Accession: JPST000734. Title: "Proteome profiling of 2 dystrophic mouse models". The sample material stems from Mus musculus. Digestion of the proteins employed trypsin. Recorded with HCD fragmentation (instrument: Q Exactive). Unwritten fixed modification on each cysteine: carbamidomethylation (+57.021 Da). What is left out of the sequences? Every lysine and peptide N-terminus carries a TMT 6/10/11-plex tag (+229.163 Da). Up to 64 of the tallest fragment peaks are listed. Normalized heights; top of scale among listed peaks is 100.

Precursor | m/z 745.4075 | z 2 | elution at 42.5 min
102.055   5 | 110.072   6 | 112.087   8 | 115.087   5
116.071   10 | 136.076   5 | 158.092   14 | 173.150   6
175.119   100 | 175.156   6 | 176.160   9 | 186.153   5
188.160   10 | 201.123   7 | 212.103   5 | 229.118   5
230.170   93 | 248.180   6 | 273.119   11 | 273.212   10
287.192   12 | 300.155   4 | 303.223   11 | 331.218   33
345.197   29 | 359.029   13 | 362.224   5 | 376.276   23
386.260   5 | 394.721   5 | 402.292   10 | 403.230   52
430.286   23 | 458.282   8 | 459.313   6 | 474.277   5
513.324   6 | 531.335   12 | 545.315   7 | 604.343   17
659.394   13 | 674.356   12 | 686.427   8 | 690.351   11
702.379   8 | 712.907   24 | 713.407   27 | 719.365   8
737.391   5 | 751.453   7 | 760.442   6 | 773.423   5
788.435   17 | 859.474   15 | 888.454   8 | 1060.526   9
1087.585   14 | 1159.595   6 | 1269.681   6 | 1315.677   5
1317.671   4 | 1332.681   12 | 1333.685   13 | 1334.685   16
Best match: TVTQEALDLDR
Probability: 99%
Modifications: only the fixed ones
Elemental formula: C60[13C]4H109N16[15N]O23
Calculated monoisotopic mass: 1488.7987 Da
Precursor mass error: +1.2 ppm
Explained intensity: 55%
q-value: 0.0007
Protein match: Serine/threonine-protein kinase 11-interacting protein (Stk11ip, Q3TAA7)
Protein positions: 1062-1072
Stretches of unproven order: L7-D8, L9-D10
Assignments: y(1) 175.12, y(3) 403.23, y(6) 702.38, y(9) 1060.53, y(10) 1159.60, b(1) 331.22, b(2) 430.29, b(3) 531.34, b(4) 659.39, b(5) 788.44, b(6) 859.47, b(8) 1087.59, y(1)-NH3 158.09, y(2)-NH3 273.12, b(3)-H2O 513.32, a(1) 303.22, a(2) 402.29, a(5) 760.44, internal-VT 201.12, internal-LD 229.12, internal-ALD 300.16, imm. E 102.06, imm. R-NH3 112.09, cleaved tag 230.17